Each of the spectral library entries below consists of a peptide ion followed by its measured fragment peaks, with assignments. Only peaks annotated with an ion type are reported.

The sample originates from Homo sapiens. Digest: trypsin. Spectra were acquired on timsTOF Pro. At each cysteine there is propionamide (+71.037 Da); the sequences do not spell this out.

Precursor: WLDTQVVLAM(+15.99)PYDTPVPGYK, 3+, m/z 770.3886
464.251 = 22 (y4)
642.300 = 9 (y11²⁺)
660.376 = 6 (y6)
743.377 = 23 (b6)
761.412 = 8 (y7)
764.374 = 5 (p-H2O³⁺)
824.435 = 7 (b7-H2O)
842.443 = 15 (b7)
876.447 = 21 (y8)
955.526 = 9 (b8)
996.976 = 5 (y18-NH3²⁺)
1009.541 = 5 (b9-NH3)
1026.564 = 24 (b9)
1039.521 = 5 (y9)
1136.562 = 100 (y10)
1173.593 = 14 (b10)
1467.708 = 8 (y13)
Assignment confidence: 0.99

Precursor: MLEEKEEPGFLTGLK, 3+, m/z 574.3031
245.133 = 6 (b2)
302.150 = 7 (internal PGF)
317.221 = 16 (y3)
418.268 = 16 (y4)
419.230 = 8 (internal GFLT)
516.230 = 11 (internal EEKE)
531.353 = 29 (y5)
609.840 = 10 (y11²⁺)
678.421 = 13 (y6)
729.880 = 18 (y13-H2O²⁺)
735.437 = 43 (y7)
742.345 = 9 (b6-H2O)
760.346 = 6 (b6)
832.492 = 100 (y8)
889.393 = 11 (b7)
961.538 = 21 (y9)
1090.574 = 51 (y10)
1589.848 = 48 (y14)
Assignment confidence: 0.99

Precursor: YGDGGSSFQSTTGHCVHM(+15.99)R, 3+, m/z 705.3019
564.761 = 8 (y9²⁺)
624.226 = 13 (b7)
732.330 = 30 (y5)
789.349 = 15 (y13²⁺)
938.894 = 11 (y17-NH3²⁺)
967.411 = 13 (y18-NH3²⁺)
1027.454 = 16 (y8)
1490.665 = 27 (y12)
1664.722 = 39 (y14)
1714.772 = 32 (y16-CH4SO)
1721.753 = 47 (y15)
1778.770 = 100 (y16)
1829.794 = 34 (y17-CH4SO)
1893.792 = 65 (y17)
1950.822 = 86 (y18)
Assignment confidence: 0.99